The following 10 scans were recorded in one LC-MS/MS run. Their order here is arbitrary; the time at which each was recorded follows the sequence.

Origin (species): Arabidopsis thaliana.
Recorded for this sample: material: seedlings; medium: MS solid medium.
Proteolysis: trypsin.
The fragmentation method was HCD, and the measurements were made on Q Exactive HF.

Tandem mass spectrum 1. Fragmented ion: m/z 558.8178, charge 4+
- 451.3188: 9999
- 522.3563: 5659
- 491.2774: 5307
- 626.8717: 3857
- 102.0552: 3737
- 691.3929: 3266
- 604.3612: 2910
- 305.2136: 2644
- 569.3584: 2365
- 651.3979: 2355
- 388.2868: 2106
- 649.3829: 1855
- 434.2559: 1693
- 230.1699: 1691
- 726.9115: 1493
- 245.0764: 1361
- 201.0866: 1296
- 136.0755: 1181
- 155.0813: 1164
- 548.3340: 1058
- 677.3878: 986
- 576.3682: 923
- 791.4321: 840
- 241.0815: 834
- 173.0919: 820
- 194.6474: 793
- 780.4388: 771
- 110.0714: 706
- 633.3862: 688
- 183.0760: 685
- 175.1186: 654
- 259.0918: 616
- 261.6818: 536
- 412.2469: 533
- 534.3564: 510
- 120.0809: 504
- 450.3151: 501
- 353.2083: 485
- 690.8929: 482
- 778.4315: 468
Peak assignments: 451.3188 y1 +K[TMTpro], 522.3563 y2 +A, 261.6818 y2(2+), 651.3979 y3 +E, 780.4388 y4 +E, 434.2559 b1 +[TMTpro]-E, 491.2774 b2 +G, 604.3612 b3 +I, 569.3584 b5(2+) +TK[TMTpro], 626.8717 b6(2+) +D, 691.3929 b7(2+) +E, 726.9115 b8(2+) +A, 791.4321 b9(2+) +E, 633.3862 y3-18, 576.3682 a3, 173.0919 EA-28 internal, 183.0760 EA-18 internal, 201.0866 EA internal, 241.0815 EE-18 internal, 245.0764 DE internal, 259.0918 EE internal, 534.3564 TK[TMTpro] internal, 548.3340 K[TMTpro]D internal, 649.3829 TK[TMTpro]D internal, 102.0552 imm E, 305.2136 tag ion
Assignment: [TMTpro]-EGITK[TMTpro]DEAEEAK[TMTpro]
Certainty: high, 99%
RT (min): 42.6

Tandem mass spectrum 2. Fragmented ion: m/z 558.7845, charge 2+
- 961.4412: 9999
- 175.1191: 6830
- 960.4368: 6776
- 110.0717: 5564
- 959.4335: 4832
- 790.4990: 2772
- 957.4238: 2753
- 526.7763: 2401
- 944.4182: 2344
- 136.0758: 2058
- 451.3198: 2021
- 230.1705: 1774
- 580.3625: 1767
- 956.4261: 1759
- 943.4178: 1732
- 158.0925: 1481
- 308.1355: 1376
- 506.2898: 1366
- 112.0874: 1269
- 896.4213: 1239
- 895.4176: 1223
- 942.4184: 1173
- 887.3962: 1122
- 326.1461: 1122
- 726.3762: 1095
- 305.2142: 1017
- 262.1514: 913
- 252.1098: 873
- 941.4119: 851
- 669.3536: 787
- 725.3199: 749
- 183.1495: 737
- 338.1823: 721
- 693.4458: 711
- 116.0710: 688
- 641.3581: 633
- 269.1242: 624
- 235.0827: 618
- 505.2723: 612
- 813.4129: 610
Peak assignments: 175.1191 y1 +R, 725.3199 y7, 506.2898 b3 +[TMTpro]-SGG, 669.3536 b4 +Y, 726.3762 b5 +G, 813.4129 b6 +S, 158.0925 y1-17, 641.3581 a4, 112.0874 imm R-17, 136.0758 imm Y, 305.2142 tag ion
Assignment: [TMTpro]-SGGYGSER
Certainty: high, 99%
RT (min): 15.8

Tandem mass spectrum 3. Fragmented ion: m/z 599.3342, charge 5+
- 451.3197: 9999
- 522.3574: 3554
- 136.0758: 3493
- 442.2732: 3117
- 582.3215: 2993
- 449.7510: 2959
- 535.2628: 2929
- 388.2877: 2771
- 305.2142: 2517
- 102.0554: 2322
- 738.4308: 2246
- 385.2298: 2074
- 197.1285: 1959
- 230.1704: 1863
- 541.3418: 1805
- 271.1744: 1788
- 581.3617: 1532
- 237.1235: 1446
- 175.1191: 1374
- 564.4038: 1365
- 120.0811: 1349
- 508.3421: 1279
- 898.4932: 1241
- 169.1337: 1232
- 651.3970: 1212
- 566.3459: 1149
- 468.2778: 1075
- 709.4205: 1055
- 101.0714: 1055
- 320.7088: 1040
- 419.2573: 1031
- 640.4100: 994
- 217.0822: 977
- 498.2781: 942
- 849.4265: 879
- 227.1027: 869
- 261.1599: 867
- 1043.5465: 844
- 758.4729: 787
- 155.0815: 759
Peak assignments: 451.3197 y1 +K[TMTpro], 522.3574 y2 +A, 651.3970 y3 +E, 738.4308 y4 +S, 419.2573 y5(2+) +V, 442.2732 b1 +[TMTpro]-H, 541.3418 b2 +V, 271.1744 b2(2+), 640.4100 b3 +V, 320.7088 b3(2+), 385.2298 b4(2+) +E, 898.4932 b5 +E, 449.7510 b5(2+), 498.2781 b6(2+) +P, 217.0822 SE internal, 227.1027 EP internal, 758.4729 PLK[TMTpro]D internal, 101.0714 imm Q, 102.0554 imm E, 305.2142 tag ion
Assignment: [TMTpro]-HVVEEPLK[TMTpro]DEQENVSEAK[TMTpro]
Certainty: high, 99%
RT (min): 48.1

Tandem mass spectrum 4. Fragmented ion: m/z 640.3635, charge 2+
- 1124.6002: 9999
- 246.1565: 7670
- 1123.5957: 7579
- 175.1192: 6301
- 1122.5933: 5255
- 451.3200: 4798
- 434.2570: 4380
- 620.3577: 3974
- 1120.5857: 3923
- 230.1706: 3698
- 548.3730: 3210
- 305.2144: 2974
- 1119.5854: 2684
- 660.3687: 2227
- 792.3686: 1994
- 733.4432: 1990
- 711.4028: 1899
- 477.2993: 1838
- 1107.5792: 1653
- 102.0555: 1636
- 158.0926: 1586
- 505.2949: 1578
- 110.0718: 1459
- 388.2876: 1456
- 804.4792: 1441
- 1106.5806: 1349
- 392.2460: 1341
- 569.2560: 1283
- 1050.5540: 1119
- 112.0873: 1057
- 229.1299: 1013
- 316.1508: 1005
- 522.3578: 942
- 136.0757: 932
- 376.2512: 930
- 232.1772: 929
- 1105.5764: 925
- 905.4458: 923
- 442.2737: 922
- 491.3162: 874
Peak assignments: 175.1192 y1 +R, 246.1565 y2 +A, 660.3687 y6, 392.2460 b1 +[TMTpro]-S, 491.3162 b2 +V, 620.3577 b3 +E, 733.4432 b4 +I, 804.4792 b5 +A, 158.0926 y1-17, 229.1299 y2-17, 102.0555 imm E, 112.0873 imm R-17, 305.2144 tag ion
Assignment: [TMTpro]-SVEIATEAR
Certainty: high, 99%
RT (min): 37.8

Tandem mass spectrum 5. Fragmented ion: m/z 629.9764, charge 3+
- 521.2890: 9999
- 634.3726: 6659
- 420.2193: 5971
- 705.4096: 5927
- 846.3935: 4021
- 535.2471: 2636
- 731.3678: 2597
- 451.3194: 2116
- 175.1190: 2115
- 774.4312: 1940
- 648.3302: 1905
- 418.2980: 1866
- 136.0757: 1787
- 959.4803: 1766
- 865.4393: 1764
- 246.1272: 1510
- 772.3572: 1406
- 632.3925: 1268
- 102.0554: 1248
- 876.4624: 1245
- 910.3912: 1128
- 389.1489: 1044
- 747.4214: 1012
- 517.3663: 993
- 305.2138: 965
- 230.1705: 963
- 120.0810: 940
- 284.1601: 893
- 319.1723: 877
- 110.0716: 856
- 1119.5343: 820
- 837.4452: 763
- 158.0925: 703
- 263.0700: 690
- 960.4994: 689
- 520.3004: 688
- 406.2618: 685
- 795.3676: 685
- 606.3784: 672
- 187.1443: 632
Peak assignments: 175.1190 y1 +R, 319.1723 y3 +GS, 420.2193 y4 +T, 535.2471 y5 +D, 648.3302 y6 +L, 795.3676 y7 +M[Oxidation], 910.3912 y8 +D, 406.2618 b1 +[TMTpro]-T, 521.2890 b2 +D, 634.3726 b3 +I, 705.4096 b4 +A, 865.4393 b5 +C[Carbamidomethyl], 158.0925 y1-17, 731.3678 y7-64, 846.3935 y8-64, 959.4803 y9-64, 606.3784 a3, 837.4452 a5, 263.0700 DM[Oxidation] internal, 389.1489 C[Carbamidomethyl]LD internal, 305.2138 tag ion
Assignment: [TMTpro]-TDIAC[Carbamidomethyl]LDM[Oxidation]LDTGSR
Certainty: high, 99%
RT (min): 64.4

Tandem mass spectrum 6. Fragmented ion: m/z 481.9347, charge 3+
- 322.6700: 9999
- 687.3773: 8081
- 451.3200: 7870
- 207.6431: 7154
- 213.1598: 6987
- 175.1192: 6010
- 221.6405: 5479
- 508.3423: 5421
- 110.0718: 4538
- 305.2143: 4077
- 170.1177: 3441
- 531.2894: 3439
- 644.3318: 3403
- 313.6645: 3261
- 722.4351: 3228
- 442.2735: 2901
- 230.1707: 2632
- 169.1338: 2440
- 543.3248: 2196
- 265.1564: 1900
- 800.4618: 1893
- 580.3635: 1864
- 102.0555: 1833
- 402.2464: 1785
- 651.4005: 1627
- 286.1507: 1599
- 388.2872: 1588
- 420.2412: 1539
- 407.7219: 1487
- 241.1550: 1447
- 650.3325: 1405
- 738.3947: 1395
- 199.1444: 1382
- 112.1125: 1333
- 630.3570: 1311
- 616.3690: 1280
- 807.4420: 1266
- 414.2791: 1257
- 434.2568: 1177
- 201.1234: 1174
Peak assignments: 175.1192 y1 +R, 402.2464 y3 +VQ, 531.2894 y4 +E, 630.3570 y5 +V, 687.3773 y6 +G, 800.4618 y7 +I, 442.2735 b1 +[TMTpro]-H, 221.6405 b1(2+), 265.1564 b2(2+) +S, 644.3318 b3 +D, 322.6700 b3(2+), 407.7219 b5(2+) +IG, 286.1507 y2-17, 313.6645 b3-18(2+), 414.2791 a1, 102.0555 imm E, 110.0718 imm H, 305.2143 tag ion
Assignment: [TMTpro]-HSDIGVEVQR
Certainty: high, 99%
RT (min): 28.5

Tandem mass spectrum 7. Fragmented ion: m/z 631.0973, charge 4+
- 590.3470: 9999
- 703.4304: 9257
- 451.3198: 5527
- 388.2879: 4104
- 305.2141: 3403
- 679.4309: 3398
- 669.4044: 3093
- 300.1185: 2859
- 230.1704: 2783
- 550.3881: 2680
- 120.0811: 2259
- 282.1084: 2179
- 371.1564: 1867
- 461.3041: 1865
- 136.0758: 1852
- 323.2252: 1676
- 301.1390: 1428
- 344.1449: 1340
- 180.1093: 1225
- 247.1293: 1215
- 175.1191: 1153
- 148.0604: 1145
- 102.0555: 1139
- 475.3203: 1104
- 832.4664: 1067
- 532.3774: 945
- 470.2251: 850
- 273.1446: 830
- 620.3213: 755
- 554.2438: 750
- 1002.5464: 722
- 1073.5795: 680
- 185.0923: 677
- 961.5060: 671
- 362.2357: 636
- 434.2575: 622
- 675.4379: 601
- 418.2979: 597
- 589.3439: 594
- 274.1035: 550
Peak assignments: 148.0604 y1 +E, 247.1293 y2 +V, 679.4309 y3 +K[TMTpro], 362.2357 b1 +[TMTpro]-G, 475.3203 b2 +I, 590.3470 b3 +D, 703.4304 b4 +L, 1002.5464 b7 +PSD, 1073.5795 b8 +A, 675.4379 a4, 274.1035 SDA internal, 282.1084 PSD-18 internal, 300.1185 PSD internal, 371.1564 PSDA internal, 470.2251 PSDAV internal, 102.0555 imm E, 305.2141 tag ion
Assignment: [TMTpro]-GIDLPSDAVVDDNNIK[TMTpro]VE
Certainty: high, 99%
RT (min): 74.1

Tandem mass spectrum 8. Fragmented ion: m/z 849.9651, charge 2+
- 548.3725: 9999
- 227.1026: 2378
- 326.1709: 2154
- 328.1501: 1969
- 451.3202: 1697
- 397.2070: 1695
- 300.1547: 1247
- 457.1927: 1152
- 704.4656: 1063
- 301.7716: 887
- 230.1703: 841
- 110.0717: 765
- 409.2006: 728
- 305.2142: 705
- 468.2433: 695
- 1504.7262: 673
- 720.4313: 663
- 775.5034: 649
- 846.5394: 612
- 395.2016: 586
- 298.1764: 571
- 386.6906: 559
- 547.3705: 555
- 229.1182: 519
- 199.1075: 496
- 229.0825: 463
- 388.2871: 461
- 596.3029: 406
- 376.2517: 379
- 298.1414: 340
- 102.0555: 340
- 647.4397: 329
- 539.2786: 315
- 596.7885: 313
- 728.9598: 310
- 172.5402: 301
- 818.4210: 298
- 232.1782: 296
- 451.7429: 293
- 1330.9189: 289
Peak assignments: 451.3202 y1 +K[TMTpro], 548.3725 y2 +P, 647.4397 y3 +V, 704.4656 y4 +G, 775.5034 y5 +A, 846.5394 y6 +A, 229.0825 b2 +[Acetyl]-AD, 328.1501 b3 +V, 457.1927 b4 +E, 300.1547 a3, 199.1075 EP-28 internal, 227.1026 EP internal, 229.1182 VE internal, 326.1709 VEP internal, 397.2070 PEVA internal, 468.2433 PEVAA internal, 539.2786 PEVAAA internal, 102.0555 imm E, 305.2142 tag ion
Assignment: [Acetyl]-ADVEPEVAAAGVPK[TMTpro]
Certainty: high, 99%
RT (min): 65.4

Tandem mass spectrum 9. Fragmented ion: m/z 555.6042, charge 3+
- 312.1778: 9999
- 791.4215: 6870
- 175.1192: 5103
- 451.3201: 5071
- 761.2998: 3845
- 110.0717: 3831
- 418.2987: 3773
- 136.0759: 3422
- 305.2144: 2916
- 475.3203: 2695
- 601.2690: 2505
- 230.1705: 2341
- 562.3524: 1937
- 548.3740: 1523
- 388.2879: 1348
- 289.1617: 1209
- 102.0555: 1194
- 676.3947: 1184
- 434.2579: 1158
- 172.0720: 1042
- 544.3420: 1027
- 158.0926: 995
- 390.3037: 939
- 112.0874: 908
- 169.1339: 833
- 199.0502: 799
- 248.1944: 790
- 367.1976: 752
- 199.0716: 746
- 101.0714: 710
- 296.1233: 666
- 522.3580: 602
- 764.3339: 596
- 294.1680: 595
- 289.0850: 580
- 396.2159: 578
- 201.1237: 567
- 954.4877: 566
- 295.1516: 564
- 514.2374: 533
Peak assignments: 175.1192 y1 +R, 312.1778 y2 +H, 514.2374 y4 +SD, 601.2690 y5 +S, 761.2998 y6 +C[Carbamidomethyl], 418.2987 b1 +[TMTpro]-L, 475.3203 b2 +G, 562.3524 b3 +S, 676.3947 b4 +N, 791.4215 b5 +D, 158.0926 y1-17, 294.1680 y2-18, 295.1516 y2-17, 544.3420 b3-18, 390.3037 a1, 110.0717 imm H, 112.0874 imm R-17, 305.2144 tag ion
Assignment: [TMTpro]-LGSNDIC[Carbamidomethyl]SSDHR
Certainty: high, 99%
RT (min): 30.6

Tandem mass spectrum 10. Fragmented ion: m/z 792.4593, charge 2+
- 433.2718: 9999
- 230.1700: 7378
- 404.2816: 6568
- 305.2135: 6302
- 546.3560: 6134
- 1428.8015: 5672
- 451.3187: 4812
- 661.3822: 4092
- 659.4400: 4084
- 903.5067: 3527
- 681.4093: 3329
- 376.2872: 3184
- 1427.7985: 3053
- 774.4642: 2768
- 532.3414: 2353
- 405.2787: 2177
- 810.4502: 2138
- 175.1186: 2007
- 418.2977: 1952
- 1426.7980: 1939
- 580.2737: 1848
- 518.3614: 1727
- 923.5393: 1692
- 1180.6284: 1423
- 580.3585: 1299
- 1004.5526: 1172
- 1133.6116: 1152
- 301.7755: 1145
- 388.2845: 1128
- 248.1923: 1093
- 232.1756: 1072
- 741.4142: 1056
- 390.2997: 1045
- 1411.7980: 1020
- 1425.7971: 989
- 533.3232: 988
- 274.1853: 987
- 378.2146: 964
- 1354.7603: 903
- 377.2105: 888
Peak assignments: 451.3187 y1 +K[TMTpro], 580.3585 y2 +E, 681.4093 y3 +T, 810.4502 y4 +E, 923.5393 y5 +L, 1180.6284 y7 +QE, 404.2816 b1 +[TMTpro]-V, 532.3414 b2 +Q, 661.3822 b3 +E, 774.4642 b4 +L, 903.5067 b5 +E, 1004.5526 b6 +T, 1133.6116 b7 +E, 376.2872 a1, 305.2135 tag ion
Assignment: [TMTpro]-VQELETEK[TMTpro]
Certainty: high, 99%
RT (min): 52.0